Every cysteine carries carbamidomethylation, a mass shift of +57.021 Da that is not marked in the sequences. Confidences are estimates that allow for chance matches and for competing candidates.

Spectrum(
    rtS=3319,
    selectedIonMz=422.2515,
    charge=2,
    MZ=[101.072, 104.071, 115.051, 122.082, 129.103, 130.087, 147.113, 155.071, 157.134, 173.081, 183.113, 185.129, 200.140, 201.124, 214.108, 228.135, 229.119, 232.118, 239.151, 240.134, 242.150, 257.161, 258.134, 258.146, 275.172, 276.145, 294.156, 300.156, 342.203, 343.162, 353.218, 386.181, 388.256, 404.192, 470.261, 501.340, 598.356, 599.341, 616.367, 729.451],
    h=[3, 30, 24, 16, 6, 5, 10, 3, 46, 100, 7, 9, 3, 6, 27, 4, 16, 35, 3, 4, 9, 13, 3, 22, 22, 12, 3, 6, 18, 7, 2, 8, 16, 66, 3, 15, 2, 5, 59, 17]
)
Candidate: NLDLLQK
Confidence: possible, 55%
Runners-up: NLDLQLK, unlikely, 15%
Measured neutral mass: 842.488 Da
Assignments for the first candidate:
- immonium Q, 101.072
- y1-H2O, 129.103
- y1-NH3, 130.087
- y1, 147.113
- a2, 200.140
- b2, 228.135
- y2-H2O, 257.161
- y2-NH3, 258.146
- y2, 275.172
- LDL internal, 342.203
- b3, 343.162
- y3, 388.256
- DLLQ internal, 470.261
- y4, 501.340
- y5-H2O, 598.356
- y5-NH3, 599.341
- y5, 616.367
- y6, 729.451

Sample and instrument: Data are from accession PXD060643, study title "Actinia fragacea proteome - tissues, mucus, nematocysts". The analysed material came from Actinia fragacea. Conditions of this sample: extract: SDT buffer protein extract, trypsin digest. Proteolytic enzyme: trypsin. MS instrument: Q Exactive HF | fragmentation: HCD.